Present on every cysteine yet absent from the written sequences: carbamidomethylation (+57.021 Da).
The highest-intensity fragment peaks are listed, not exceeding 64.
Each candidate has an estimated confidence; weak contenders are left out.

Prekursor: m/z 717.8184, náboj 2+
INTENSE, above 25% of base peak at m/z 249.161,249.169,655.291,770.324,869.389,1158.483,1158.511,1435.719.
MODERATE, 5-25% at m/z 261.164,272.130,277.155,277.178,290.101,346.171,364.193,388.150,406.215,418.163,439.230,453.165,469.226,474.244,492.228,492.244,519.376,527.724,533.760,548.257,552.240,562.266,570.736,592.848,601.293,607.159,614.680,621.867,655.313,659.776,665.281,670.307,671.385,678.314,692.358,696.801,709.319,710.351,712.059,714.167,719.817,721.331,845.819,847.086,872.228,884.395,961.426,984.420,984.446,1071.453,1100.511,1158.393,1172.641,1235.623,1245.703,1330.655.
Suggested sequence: YISSDVDYGEMR
Assignment confidence: almost certain, 99%
Close rivals: none
Chemical formula: C61H91N15O23S; Share of listed intensity explained: 37%; Observed mass: 1433.622 Da; Order taken from the database: Y1-I2, G9-R12
What each peak is: 249.16 = a2, 277.16 = b2, 290.10 = internal-SSD, 364.19 = b3, 492.23 = y4, 570.74 = y10-H2O++, 655.29 = y5, 770.32 = y6, 869.39 = y7, 984.42 = y8, 1071.45 = y9, 1158.48 = y10

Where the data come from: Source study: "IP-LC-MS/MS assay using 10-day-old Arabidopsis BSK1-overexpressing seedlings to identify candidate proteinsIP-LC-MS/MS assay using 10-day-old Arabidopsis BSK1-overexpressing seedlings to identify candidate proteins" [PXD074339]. The sample was obtained from Arabidopsis thaliana. Conditions of this sample: material: seedlings; time: 10 days; extract: anti-GFP immunoprecipitation. Digestion of the proteins employed trypsin. The mass spectrometer used was timsTOF Pro, with CID as the fragmentation method.